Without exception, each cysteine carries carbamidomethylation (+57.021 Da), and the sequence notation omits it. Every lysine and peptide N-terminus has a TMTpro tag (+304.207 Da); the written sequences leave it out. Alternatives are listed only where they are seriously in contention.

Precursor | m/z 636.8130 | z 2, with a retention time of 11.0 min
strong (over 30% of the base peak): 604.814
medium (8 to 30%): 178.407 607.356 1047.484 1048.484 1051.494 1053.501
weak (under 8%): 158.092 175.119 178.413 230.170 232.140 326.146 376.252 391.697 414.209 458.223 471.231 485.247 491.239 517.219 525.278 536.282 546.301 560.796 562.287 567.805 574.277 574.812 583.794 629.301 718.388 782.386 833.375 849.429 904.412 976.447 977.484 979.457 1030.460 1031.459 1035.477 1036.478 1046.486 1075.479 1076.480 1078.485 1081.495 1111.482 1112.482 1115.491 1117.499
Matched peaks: y1 at 175.119; y2 at 232.140; y4 at 491.239; b1 at 376.252; b2 at 536.282; b4 at 782.386; y1-NH3 at 158.092; y5-CH4SO at 574.277; y7-CH4SO at 833.375; b4-CH4SO at 718.388; b5-CH4SO at 849.429; b6-CH4SO at 977.484; a3 at 607.356; parent-CH4SO(2+) at 604.814
Peptide call: ACVM(+15.99)MQGR, 90%
Mass error: +0.4 ppm | Matched intensity: 45% | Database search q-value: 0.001 | Observed mass: 1271.611 Da | Order taken from the database: V3-M4, M5-Q6

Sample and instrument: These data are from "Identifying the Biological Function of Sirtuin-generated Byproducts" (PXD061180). The sample under study is from Homo sapiens. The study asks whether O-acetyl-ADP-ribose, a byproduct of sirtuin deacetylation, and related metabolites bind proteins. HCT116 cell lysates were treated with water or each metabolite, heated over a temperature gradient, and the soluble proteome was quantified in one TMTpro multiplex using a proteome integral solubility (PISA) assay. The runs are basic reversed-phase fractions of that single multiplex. Conditions of this sample: strain: HCT116; material: cell lysate; extract: soluble fraction after 48-58 °C heat gradient; multiplexed treatments: water control, O-acetyl-ADP-ribose, ADP-ribose, nicotinamide, NAD, AMP (1 mM each). Protease used: trypsin. MS/MS on Orbitrap Fusion Lumos, fragmentation by HCD.